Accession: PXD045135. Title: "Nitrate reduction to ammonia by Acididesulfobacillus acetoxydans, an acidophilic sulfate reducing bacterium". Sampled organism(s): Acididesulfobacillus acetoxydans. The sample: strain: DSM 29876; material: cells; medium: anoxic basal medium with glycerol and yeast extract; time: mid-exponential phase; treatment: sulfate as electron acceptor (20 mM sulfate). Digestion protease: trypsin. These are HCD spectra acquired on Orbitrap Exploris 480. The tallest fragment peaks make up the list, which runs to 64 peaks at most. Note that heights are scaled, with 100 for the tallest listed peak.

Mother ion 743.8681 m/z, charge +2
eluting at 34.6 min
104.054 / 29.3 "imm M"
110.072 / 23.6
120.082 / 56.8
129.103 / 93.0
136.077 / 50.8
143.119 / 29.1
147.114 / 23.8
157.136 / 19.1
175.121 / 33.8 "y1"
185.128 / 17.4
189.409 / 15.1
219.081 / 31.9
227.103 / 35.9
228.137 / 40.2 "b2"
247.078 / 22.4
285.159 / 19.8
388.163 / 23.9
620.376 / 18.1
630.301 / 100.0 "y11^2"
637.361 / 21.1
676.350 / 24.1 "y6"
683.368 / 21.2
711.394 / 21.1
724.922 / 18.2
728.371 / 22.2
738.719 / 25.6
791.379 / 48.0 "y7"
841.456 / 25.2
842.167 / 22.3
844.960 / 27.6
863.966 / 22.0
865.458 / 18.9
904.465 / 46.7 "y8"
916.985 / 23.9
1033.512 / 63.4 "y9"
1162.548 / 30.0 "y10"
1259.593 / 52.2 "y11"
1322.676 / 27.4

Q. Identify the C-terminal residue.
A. R = arginine.

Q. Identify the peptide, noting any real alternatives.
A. LNPEELDEMLAGR [0.99]

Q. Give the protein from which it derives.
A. Nitroreductase (DEACI_1636, A0A8S0WY89), residues 204 to 216.